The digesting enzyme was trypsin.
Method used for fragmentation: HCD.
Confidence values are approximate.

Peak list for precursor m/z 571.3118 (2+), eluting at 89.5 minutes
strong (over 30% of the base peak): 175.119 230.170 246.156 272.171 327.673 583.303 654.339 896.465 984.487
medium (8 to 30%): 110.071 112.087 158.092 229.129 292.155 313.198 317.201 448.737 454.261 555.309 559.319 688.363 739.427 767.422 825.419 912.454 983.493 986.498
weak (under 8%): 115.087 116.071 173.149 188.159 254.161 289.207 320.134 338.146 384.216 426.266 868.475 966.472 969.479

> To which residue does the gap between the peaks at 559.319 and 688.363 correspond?
Here the gap is 129.044, a match for glutamate (E) with its residue mass of 129.043.

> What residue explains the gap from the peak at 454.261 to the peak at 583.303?
The gap comes to 129.042. The residue that fits is glutamate (E), residue mass 129.043.

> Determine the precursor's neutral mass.
1140.609 Da, i.e. (m/z − 1.00728) × 2.

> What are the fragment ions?
y2 at 246.16, y1 at 175.12, b4^2 at 327.67, b4 at 654.34, intact tag at 230.17, b3 at 583.30, b6 at 896.47, b5 at 767.42, y5 at 559.32, b2 at 454.26, y1-NH3 at 158.09, b1 at 317.20, y2-NH3 at 229.13, y7 at 825.42, a5 at 739.43, y6 at 688.36, imm. R-NH3 at 112.09, imm. H at 110.07, a3 at 555.31, b6^2 at 448.74, a2 at 426.27, b5^2 at 384.22, a1 at 289.21, HEA-H2O internal at 320.13, a6 at 868.48, HEA internal at 338.15

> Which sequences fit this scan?
(+229.16)-SHEALEAR (confidence 99%)